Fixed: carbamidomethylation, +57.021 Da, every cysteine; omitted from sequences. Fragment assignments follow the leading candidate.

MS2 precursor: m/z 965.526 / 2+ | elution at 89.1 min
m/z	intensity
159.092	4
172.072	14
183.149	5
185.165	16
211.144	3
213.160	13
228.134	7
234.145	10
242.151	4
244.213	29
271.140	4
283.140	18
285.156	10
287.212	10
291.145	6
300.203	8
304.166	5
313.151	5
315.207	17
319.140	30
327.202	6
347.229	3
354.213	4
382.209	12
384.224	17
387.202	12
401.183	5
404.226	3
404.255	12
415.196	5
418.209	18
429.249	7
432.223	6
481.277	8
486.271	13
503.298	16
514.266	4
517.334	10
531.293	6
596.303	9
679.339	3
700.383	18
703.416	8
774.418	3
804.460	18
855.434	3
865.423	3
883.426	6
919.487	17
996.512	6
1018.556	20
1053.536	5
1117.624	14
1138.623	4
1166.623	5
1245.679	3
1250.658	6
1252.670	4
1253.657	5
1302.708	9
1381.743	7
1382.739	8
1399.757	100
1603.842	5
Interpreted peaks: 1399.757 -> y13; 319.140 -> internal NGF; 1018.556 -> y9; 700.383 -> y13^2; 804.460 -> y7; 283.140 -> internal PGQ; 919.487 -> y8; 384.224 -> b4; 503.298 -> a5; 185.165 -> a2; 172.072 -> internal NG; 1117.624 -> y10; 213.160 -> b2; 382.209 -> internal PGQV; 234.145 -> y2; 285.156 -> internal LNG; 517.334 -> y5; 1302.708 -> y12; 596.303 -> internal PGQVVD; 703.416 -> y6; 481.277 -> internal PGQVV; 1382.739 -> y13-NH3; 1381.743 -> y13-H2O; 228.134 -> internal LN; 327.202 -> b3; 432.223 -> internal LNGF; 531.293 -> b5; 1603.842 -> y15; 514.266 -> b5-NH3; 159.092 -> immonium W; 1245.679 -> y11; 347.229 -> y3
Sequences that fit:
1. VLNGFPGQVVDTWLGLSK	0.99
Bond coverage: 14 of 17; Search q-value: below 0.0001; Source protein: C2 domain containing protein (EHI_069320, C4LWM0); Residues: 86-103; Protein's organism: Entamoeba histolytica; Precursor neutral mass: 1929.037 Da

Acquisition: The sample is from Entamoeba histolytica HM-1:IMSS. Experimental condition: strain: HM-1:IMSS; material: trophozoites; genotype: empty vector (pEhEx-HA mock); treatment: DSP crosslinking; medium: BIS medium; extract: anti-HA co-immunoprecipitation eluate. The sample was digested using trypsin. The measurements were made on Orbitrap Fusion Lumos.